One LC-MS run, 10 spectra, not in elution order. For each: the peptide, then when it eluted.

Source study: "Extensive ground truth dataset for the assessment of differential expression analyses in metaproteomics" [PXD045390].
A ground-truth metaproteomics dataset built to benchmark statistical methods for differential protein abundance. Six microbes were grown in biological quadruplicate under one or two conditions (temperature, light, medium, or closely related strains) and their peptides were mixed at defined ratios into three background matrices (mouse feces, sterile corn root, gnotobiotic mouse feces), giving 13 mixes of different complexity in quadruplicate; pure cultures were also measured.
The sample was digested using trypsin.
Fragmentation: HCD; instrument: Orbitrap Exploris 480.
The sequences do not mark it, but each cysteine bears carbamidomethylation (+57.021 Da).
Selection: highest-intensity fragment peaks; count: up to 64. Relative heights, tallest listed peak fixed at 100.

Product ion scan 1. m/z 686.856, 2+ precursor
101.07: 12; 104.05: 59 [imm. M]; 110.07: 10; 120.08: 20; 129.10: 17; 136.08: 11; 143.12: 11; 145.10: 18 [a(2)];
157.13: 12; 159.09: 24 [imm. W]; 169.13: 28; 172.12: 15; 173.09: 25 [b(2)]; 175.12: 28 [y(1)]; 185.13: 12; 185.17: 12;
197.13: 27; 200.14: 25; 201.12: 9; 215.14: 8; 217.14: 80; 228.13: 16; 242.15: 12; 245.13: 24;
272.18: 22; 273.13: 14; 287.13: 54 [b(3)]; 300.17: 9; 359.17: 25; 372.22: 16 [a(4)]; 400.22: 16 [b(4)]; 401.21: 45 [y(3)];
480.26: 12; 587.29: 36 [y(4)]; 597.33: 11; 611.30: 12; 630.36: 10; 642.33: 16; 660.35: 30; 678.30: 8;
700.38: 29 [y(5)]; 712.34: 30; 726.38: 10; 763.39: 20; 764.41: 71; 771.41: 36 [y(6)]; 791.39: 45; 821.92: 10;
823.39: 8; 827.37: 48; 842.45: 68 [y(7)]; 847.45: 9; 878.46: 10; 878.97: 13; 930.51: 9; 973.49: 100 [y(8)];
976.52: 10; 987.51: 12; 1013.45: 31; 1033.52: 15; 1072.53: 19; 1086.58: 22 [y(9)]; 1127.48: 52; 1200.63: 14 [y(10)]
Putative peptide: TANIMAALWPER - 99%
Probably mixed in: MLNWDTMFASR/2 at m/z 686.31, with 245.13: b(2), 359.17: b(3), 480.26: y(4), 611.30: y(5), 712.34: y(6), 827.37: y(7), 1013.45: y(8)
RT: 111.7 min

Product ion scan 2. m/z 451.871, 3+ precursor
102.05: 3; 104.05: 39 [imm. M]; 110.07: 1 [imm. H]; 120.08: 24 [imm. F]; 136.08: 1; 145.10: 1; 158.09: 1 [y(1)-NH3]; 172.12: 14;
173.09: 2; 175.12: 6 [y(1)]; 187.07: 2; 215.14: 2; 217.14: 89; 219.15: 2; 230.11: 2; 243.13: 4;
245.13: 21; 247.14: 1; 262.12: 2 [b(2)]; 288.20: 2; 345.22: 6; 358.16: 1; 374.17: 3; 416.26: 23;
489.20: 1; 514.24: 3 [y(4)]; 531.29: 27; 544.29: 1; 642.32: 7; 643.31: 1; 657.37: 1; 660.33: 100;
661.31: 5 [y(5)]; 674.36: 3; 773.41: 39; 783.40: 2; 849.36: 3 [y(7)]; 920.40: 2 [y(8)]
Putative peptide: FNATAGMFSHDR - 99%
Probably mixed in: MLEDAGLR/2 at m/z 452.73, with 245.13: b(2), 288.20: y(2), 345.22: y(3), 374.17: b(3), 416.26: y(4), 531.29: y(5), 660.33: y(6), 773.41: y(7)
RT: 57.7 min

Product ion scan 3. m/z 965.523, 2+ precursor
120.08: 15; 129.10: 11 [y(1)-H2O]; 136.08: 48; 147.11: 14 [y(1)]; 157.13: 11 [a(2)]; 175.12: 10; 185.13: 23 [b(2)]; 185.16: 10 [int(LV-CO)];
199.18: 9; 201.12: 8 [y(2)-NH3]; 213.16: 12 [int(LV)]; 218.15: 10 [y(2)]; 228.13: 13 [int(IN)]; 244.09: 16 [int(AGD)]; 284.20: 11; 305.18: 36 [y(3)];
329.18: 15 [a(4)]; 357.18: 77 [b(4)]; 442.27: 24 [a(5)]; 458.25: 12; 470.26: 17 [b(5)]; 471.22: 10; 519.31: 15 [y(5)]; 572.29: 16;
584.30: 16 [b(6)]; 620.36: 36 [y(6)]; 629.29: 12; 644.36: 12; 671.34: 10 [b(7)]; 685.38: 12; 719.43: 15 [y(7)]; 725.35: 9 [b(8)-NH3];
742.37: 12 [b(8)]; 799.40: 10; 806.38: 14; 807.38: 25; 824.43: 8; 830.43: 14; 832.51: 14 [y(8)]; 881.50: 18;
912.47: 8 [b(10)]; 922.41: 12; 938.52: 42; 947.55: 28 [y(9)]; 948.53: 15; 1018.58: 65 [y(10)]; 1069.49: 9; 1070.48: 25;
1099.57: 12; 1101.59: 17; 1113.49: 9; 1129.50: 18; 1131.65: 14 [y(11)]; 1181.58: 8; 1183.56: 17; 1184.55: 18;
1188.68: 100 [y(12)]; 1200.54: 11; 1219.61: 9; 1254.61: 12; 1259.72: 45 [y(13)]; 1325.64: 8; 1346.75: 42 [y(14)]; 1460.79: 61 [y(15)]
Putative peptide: IAGDINSAGLADLVTTISAK - 99%
RT: 119.5 min

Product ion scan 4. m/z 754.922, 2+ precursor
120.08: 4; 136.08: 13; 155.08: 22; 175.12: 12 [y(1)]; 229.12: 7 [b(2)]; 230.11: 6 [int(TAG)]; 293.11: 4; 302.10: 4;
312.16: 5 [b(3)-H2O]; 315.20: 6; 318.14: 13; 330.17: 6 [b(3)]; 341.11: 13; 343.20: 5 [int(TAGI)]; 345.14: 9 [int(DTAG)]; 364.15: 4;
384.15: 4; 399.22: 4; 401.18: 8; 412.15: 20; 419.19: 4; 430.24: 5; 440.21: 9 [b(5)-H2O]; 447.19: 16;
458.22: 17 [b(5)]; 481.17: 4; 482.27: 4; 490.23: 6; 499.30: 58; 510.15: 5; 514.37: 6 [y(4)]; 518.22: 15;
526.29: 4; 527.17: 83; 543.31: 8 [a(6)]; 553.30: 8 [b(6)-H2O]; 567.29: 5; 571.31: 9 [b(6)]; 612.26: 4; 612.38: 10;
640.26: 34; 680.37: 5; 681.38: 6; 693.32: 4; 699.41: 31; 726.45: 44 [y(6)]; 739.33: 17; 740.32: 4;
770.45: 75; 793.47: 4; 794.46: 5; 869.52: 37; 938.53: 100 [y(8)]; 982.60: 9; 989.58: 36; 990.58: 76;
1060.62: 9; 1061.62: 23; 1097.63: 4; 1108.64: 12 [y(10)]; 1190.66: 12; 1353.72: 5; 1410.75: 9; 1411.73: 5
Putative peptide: LDTAGIPDPDLIIR - 99%
RT: 114.2 min

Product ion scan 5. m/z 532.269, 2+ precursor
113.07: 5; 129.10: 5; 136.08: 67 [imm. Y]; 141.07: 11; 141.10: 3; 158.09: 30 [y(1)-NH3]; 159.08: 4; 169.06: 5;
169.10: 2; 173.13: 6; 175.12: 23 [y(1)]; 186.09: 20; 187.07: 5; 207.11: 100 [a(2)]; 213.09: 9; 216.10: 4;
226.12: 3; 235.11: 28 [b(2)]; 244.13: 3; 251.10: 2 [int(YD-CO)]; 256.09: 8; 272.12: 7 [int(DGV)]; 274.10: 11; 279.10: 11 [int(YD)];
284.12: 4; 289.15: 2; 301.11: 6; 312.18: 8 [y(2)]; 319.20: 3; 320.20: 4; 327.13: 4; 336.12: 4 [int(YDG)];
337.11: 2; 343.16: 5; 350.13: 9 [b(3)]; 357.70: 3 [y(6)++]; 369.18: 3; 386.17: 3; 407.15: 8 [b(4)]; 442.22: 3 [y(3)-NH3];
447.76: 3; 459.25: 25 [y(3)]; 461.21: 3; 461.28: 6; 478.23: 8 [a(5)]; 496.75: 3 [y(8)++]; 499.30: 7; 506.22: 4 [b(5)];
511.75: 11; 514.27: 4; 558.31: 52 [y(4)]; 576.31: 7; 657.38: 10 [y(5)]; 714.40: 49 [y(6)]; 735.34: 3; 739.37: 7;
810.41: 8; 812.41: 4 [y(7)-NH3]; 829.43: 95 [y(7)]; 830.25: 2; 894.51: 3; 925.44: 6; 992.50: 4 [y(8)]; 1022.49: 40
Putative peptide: AYDGVVFHR - 99%
Probably mixed in: NADASIPDAYDASKR/3 at m/z 531.92, with 186.09: b(2), 301.11: b(3), 461.28: y(4), 576.31: y(5), 739.37: y(6), 810.41: y(7), 925.44: y(8), 1022.49: y(9)
RT: 52.6 min

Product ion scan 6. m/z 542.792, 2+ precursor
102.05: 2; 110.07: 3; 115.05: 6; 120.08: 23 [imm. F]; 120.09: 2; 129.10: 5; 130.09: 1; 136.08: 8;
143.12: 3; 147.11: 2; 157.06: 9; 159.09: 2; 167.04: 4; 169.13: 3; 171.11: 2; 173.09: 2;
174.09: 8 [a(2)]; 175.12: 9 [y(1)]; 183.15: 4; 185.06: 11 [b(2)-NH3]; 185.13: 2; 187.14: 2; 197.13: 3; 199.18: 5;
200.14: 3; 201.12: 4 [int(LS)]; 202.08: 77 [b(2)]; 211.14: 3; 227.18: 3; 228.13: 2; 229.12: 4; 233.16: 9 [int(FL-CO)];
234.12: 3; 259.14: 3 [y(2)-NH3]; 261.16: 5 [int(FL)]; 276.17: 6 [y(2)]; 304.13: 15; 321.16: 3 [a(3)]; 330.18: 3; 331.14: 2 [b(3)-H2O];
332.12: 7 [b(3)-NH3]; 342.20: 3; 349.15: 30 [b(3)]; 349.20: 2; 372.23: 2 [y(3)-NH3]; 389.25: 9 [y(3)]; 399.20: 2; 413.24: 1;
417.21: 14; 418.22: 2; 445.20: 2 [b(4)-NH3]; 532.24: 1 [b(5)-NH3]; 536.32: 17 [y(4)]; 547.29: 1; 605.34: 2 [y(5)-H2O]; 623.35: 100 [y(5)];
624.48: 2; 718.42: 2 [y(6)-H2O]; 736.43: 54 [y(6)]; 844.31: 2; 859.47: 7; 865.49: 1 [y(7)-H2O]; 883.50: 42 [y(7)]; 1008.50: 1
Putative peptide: SNFLSFLTR - 99%
RT: 110.6 min

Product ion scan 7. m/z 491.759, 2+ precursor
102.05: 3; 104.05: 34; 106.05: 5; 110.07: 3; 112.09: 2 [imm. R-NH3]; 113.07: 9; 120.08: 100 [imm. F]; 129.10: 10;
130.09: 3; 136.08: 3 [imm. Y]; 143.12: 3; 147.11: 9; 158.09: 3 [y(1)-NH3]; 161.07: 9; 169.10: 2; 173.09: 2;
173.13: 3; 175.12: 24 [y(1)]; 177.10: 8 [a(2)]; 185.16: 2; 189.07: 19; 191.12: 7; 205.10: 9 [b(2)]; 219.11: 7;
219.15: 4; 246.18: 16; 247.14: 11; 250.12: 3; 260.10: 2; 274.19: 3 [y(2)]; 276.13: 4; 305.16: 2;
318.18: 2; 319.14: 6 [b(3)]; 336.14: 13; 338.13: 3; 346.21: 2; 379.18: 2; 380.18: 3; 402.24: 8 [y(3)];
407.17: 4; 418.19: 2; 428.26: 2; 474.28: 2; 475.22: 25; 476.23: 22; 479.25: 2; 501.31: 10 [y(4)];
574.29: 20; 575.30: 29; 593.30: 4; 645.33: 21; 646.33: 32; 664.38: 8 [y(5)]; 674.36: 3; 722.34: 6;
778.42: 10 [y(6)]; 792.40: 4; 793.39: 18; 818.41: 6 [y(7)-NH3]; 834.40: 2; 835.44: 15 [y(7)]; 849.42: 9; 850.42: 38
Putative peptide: FGNYVQVR - 99%
Probably mixed in: MGFAVGNER/2 at m/z 490.73, with 189.07: b(2), 336.14: b(3), 407.17: b(4), 574.29: y(5), 645.33: y(6), 792.40: y(7), 849.42: y(8)
RT: 56.9 min

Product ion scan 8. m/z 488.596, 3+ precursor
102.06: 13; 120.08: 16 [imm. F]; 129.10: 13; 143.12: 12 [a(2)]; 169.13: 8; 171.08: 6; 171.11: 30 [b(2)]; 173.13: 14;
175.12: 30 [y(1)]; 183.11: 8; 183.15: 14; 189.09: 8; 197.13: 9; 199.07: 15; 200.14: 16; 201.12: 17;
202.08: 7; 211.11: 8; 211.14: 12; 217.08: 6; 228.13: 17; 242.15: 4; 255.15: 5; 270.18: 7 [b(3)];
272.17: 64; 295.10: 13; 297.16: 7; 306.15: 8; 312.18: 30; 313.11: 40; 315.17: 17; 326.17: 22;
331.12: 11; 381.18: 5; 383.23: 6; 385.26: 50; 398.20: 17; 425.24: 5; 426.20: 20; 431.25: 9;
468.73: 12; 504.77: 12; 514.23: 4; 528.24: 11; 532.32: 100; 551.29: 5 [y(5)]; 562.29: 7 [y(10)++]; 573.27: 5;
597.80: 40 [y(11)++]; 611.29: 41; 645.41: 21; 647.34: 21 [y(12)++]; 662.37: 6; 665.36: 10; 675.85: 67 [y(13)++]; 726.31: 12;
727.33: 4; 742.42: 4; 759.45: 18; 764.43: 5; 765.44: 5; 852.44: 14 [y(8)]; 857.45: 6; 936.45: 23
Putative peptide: LGVADRPGFGFTAR - 99%
Probably mixed in: LNSIVPLDPSDHR/3 at m/z 488.26, with 228.13: b(2), 312.18: y(2), 315.17: b(3), 514.23: y(4), 611.29: y(5), 726.31: y(6), 936.45: y(8)
RT: 73.5 min

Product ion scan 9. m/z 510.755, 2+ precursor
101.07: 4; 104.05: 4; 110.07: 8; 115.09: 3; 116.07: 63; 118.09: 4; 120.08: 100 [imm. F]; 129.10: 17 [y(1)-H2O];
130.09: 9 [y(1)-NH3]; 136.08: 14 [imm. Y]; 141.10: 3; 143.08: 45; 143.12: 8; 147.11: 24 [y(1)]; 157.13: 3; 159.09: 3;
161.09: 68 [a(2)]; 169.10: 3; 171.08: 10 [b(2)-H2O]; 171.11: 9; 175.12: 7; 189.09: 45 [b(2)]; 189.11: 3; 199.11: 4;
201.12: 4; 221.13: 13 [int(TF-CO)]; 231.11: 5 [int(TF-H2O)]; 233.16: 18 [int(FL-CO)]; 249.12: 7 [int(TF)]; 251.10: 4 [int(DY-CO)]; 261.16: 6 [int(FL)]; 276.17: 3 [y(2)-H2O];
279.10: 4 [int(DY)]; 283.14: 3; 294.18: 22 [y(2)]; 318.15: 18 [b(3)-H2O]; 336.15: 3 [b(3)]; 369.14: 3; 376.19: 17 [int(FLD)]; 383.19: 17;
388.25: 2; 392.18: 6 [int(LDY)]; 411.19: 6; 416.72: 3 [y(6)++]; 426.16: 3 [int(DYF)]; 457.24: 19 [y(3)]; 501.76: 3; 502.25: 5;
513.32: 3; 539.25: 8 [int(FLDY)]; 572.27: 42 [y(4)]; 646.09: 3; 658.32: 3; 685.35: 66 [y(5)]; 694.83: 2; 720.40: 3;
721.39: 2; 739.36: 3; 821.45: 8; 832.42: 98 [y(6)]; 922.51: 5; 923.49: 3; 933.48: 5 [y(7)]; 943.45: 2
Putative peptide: STFLDYFK - 99%
RT: 106.9 min

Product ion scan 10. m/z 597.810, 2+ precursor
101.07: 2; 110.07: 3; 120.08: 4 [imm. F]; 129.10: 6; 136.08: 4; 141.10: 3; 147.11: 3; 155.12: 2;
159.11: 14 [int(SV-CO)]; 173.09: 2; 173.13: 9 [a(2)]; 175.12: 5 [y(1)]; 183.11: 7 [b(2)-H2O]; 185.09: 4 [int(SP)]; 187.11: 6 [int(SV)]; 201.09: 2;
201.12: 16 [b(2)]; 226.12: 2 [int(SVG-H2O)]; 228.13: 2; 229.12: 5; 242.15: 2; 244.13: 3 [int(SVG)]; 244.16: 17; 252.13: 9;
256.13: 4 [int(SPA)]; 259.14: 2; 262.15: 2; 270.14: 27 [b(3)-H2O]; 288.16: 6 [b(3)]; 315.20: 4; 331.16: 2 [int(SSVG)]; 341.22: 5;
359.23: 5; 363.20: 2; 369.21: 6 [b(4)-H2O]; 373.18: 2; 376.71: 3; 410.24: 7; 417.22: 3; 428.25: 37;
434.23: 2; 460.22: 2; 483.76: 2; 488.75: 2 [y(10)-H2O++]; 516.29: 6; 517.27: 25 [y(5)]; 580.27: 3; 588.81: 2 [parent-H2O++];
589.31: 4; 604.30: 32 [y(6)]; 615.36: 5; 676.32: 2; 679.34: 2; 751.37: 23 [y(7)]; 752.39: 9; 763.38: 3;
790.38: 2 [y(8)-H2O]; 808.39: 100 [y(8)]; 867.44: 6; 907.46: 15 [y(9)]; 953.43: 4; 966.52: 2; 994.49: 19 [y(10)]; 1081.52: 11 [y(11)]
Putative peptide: LSSVGFSPASSR - 99%
RT: 60.4 min